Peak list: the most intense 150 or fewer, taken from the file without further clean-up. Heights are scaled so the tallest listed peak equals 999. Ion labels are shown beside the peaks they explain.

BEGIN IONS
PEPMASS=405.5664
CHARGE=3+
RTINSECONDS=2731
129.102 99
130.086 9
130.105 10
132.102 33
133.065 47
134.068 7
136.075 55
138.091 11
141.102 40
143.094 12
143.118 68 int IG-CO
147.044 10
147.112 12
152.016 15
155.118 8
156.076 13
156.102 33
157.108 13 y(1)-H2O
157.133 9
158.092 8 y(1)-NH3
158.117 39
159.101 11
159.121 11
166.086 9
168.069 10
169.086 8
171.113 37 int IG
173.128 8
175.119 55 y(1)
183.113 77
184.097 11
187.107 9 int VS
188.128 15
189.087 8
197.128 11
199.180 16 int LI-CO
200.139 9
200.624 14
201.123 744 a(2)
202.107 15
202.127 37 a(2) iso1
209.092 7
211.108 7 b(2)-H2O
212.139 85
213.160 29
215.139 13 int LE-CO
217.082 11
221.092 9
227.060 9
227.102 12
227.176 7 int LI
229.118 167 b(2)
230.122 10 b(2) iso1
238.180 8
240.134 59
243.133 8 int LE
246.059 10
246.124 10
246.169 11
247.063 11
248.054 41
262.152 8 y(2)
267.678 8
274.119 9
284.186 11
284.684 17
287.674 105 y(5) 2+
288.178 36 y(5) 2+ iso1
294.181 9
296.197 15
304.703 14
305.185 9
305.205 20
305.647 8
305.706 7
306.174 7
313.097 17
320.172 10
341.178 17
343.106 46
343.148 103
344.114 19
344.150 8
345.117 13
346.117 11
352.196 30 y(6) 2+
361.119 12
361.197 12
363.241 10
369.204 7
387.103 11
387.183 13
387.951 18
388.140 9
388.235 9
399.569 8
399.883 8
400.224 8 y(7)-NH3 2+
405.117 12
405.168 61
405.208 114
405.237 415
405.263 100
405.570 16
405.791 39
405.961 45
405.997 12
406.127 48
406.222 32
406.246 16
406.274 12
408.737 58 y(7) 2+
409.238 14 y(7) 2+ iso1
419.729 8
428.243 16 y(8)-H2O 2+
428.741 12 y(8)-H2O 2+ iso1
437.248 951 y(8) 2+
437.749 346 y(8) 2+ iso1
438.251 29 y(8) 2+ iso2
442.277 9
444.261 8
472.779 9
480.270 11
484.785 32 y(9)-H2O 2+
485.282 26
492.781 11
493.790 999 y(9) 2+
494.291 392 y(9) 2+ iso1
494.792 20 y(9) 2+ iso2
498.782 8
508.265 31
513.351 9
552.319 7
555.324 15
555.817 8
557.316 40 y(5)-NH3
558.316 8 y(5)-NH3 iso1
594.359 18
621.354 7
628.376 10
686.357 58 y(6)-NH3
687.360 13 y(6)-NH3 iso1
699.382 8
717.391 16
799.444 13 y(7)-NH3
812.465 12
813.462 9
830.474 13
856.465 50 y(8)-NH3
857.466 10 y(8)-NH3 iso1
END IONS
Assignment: DLIGLEGRVSR
How sure: near certain
Modifications: none | Precursor error: -0.4 ppm | Intensity explained: 63% | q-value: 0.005 | Protein: Helicase SRCAP (SRCAP, Q6ZRS2)

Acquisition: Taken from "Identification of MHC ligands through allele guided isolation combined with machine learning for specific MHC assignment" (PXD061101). Sample from Homo sapiens. W6/32 immunoprecipitation of MHC class I from CHAPS lysates, TFA elution, split onto C18 Sep-Pak with 5/20/35/50% ACN or sequential elution, C18 desalting; nanoLC (EASY-nLC 1200, C18-AQ, 44 min) on Orbitrap Exploris 480 / Q Exactive, DDA. Conditions of this sample: strain: LP-1; material: cell line MHC class I immunopeptides; extract: sequential acetonitrile elution (mix). These peptides were analyzed without prior protease digestion. MS/MS fragmentation: HCD.